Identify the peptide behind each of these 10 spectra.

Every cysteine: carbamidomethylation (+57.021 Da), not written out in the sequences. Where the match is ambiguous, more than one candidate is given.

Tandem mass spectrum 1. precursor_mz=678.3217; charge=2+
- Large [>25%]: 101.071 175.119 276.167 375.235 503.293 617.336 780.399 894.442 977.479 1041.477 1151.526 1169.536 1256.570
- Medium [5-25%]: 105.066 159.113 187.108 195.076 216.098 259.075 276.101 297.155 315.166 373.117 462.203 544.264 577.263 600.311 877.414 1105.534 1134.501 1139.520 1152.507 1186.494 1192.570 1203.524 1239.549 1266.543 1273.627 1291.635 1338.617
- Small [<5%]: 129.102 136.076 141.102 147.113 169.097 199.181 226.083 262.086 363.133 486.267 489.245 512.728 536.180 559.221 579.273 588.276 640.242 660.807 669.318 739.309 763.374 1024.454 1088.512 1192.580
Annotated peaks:
imm. Q	101.071
imm. Y	136.076
a2	159.113
b2-H2O	169.097
y1	175.119
b2	187.108
SQ internal	216.098
M(+15.99)N internal	262.086
QM(+15.99) internal	276.101
y2	276.167
b3-H2O	297.155
b3	315.166
SQM(+15.99) internal	363.133
y3	375.235
b4	462.203
y4-NH3	486.267
y4	503.293
y8-NH3++	512.728
b5-NH3	559.221
y5-NH3	600.311
y5	617.336
precursor-H2O++	669.318
b6	739.309
y6-NH3	763.374
y6	780.399
y7-NH3	877.414
y7	894.442
y8-CH4SO	977.479
y8-NH3	1024.454
y8	1041.477
y9-CH4SO	1105.534
y9-H2O	1151.526
y9-NH3	1152.507
y9	1169.536
y10-CH4SO	1192.570
y10-NH3	1239.549
y10	1256.570
Top candidate: VSQM(+15.99)NYNQVTR
P(correct): 0.99
Residues the ladder does not order: none

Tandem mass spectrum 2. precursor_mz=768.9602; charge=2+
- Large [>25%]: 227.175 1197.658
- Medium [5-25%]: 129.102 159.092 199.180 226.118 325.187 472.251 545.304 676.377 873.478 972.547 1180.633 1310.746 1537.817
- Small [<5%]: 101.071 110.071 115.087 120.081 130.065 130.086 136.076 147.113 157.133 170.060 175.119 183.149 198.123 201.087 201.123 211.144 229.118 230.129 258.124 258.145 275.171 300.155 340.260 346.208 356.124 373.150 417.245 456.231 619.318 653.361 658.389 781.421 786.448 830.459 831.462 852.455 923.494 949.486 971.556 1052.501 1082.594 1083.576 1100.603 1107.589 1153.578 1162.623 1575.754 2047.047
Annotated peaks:
imm. Q	101.071
y1-H2O	129.102
y1-NH3	130.086
y1	147.113
IP-CO internal	183.149
PQ-CO internal	198.123
a2	199.180
IP internal	211.144
PQ internal	226.118
b2	227.175
y2-NH3	258.145
y2	275.171
PQV internal	325.187
b3	340.260
y3	346.208
y4	417.245
y6	545.304
PQVSQL internal	653.361
y7	658.389
y8	786.448
y9	873.478
y10	972.547
y11-H2O	1082.594
y11-NH3	1083.576
y11	1100.603
y12-NH3	1180.633
y12	1197.658
y13	1310.746
Top candidate: LLIPQVSQLGAAAQK
P(correct): 0.99
Residues the ladder does not order: G10-A11

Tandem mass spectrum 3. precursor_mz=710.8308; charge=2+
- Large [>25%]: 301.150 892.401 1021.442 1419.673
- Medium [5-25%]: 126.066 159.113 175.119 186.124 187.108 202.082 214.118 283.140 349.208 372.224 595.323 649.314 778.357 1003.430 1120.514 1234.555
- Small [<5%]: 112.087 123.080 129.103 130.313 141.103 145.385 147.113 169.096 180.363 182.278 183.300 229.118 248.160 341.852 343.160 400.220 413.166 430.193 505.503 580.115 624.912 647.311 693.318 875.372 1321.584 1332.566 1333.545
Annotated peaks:
y1-H2O	129.103
y1	147.113
a2	159.113
b2-H2O	169.096
NV-CO internal	186.124
b2	187.108
SN internal	202.082
NV internal	214.118
VE internal	229.118
y2	248.160
b3-H2O	283.140
b3	301.150
NVE internal	343.160
y3	349.208
a4	372.224
b4	400.220
SNVE internal	430.193
y6	649.314
y7	778.357
y8-NH3	875.372
y8	892.401
y9-H2O	1003.430
y9	1021.442
y10	1120.514
y11	1234.555
y12	1321.584
Top candidate: VSNVENEGNETTK
P(correct): 0.99
Residues the ladder does not order: G8-E10

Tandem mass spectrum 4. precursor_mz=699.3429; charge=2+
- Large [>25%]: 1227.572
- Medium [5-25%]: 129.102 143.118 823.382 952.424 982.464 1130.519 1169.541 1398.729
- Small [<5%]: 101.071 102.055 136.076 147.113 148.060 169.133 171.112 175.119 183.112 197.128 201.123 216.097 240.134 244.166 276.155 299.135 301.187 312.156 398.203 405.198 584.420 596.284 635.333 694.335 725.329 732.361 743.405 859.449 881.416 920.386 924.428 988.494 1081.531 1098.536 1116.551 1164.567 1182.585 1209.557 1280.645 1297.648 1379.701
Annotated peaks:
imm. Q	101.071
imm. E	102.055
a2	143.118
y1	148.060
b2	171.112
y2	276.155
y3	405.198
PPIQEE internal	694.335
y7	920.386
y9	1130.519
y10-H2O	1209.557
y10	1227.572
Top candidate: GLPPIQEEEEKE
P(correct): 0.99
Source protein: Uncharacterized protein LOC104211534 (LOC104211534, A0A1U7VAN9) | Protein positions: 186-197 | Residues the ladder does not order: G1-L2, P4-I5, Q6-E9

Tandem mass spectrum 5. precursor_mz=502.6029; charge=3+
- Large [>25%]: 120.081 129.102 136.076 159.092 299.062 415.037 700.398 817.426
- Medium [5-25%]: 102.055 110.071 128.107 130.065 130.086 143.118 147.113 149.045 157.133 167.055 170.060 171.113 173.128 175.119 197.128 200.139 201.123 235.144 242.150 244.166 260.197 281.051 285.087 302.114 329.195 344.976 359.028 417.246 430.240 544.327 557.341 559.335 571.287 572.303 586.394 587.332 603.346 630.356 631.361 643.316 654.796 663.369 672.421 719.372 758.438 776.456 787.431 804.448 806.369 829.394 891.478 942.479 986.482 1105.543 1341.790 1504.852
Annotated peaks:
imm. F	120.081
y1-H2O	129.102
y1-NH3	130.086
y1	147.113
GAL internal	242.150
y4	417.246
b6	572.303
y6	603.346
y7	700.398
b7	719.372
y8	787.431
Top candidate: DKSGALFSPSVAAQK
P(correct): 0.90
Source protein: Uncharacterized protein LOC104213337 isoform X1 (LOC104213337, A0A1U7VGZ6) | Protein positions: 970-984 | Residues the ladder does not order: D1-L6, S10-V11, A12-Q14

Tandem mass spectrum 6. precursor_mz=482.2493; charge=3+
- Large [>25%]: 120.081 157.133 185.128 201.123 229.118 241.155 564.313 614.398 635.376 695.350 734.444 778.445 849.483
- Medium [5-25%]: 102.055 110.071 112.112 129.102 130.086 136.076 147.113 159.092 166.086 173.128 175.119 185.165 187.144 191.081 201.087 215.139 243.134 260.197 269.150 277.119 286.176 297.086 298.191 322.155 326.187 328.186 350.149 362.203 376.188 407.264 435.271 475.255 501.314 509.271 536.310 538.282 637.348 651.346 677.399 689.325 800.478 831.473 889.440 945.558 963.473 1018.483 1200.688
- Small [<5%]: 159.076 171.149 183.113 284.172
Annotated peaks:
imm. E	102.055
imm. H	110.071
imm. F	120.081
y1-H2O	129.102
y1-NH3	130.086
y1	147.113
a2	215.139
b2	243.134
y2	284.172
a3	286.176
b5-H2O	538.282
y5	689.325
y7	889.440
y8	1018.483
Top candidate: IEALESLFEEHK
P(correct): 0.90
Residues the ladder does not order: I1-E2, A3-L4, S6-L7, F8-E10

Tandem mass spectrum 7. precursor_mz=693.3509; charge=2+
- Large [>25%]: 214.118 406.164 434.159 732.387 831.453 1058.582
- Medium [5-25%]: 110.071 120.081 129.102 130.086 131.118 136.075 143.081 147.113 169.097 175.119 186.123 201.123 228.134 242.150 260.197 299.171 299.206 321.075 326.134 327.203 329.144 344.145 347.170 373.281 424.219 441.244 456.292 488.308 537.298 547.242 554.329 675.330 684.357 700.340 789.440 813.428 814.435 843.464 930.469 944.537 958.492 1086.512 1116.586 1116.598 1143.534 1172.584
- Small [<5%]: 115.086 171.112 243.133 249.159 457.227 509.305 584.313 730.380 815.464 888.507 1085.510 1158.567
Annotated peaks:
y1	175.119
a2	186.123
b2	214.118
b3	329.144
y6	730.380
y7	843.464
y8	958.492
y10	1172.584
Top candidate: NVDVDLDNQVVR
P(correct): 0.90
Residues the ladder does not order: N1-V2, D7-V11

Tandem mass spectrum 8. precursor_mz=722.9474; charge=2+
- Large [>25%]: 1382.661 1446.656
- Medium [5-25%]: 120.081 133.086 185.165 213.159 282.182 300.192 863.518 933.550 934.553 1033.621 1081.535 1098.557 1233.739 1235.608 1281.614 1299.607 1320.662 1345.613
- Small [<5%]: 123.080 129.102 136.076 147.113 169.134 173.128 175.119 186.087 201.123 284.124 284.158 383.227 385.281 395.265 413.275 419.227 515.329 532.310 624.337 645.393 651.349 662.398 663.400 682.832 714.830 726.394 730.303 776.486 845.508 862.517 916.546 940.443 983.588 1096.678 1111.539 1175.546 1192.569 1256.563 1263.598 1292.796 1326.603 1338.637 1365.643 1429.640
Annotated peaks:
imm. F	120.081
y1	175.119
a2	185.165
b2	213.159
b3-H2O	282.182
b3	300.192
a4	385.281
b4-H2O	395.265
b4	413.275
y5	515.329
y6	662.398
y8	862.517
y9	933.550
Top candidate: LVSLVASLFGGILR
P(correct): 0.90
Residues the ladder does not order: L1-V2, S7-L8, G10-L13

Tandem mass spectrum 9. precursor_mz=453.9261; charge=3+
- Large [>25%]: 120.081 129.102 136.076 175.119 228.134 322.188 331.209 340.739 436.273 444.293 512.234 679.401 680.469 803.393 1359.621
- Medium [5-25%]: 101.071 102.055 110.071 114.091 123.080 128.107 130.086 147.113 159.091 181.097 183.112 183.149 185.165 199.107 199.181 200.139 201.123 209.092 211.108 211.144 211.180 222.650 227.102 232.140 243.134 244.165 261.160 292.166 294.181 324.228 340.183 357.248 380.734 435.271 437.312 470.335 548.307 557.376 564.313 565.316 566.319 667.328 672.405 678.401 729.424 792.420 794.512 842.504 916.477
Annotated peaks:
imm. E	102.055
imm. Y	136.076
y1	175.119
y4++	222.650
y2	232.140
b2	292.166
y3	331.209
y4	444.293
PEIGD internal	512.234
y5	557.376
y6	672.405
y7	729.424
b7	803.393
y8	842.504
b8	916.477
Top candidate: YKPEIGDIIVGR
P(correct): 0.99
Residues the ladder does not order: Y1-K2, P3-E4

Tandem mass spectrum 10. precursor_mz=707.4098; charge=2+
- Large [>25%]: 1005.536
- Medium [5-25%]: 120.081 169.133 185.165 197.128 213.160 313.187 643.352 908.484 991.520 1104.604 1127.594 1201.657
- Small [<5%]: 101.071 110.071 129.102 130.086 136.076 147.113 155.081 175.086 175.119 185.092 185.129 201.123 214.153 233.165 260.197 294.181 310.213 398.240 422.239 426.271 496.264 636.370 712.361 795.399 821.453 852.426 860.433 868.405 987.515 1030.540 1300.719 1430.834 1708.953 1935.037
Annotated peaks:
imm. Q	101.071
imm. F	120.081
y1-H2O	129.102
y1-NH3	130.086
y1	147.113
VP-CO internal	169.133
PS internal	185.092
a2	185.165
VP internal	197.128
b2	213.160
y2	294.181
b3	310.213
y3	422.239
y5	636.370
y7	821.453
y8	908.484
y9	1005.536
y10	1104.604
y11	1201.657
y12	1300.719
Top candidate: IVPVPSNATLQFK
P(correct): 0.99
Residues the ladder does not order: N7-A8, T9-L10

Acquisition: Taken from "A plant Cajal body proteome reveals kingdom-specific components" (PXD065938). This sample is of Nicotiana benthamiana origin. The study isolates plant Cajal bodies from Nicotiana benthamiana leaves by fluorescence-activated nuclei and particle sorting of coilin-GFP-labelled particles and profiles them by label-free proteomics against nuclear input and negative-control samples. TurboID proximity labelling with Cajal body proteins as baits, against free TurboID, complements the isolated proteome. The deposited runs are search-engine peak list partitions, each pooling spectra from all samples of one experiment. Protein digestion was performed with trypsin. Charge deconvolution was applied to those fragments whose charge was readable.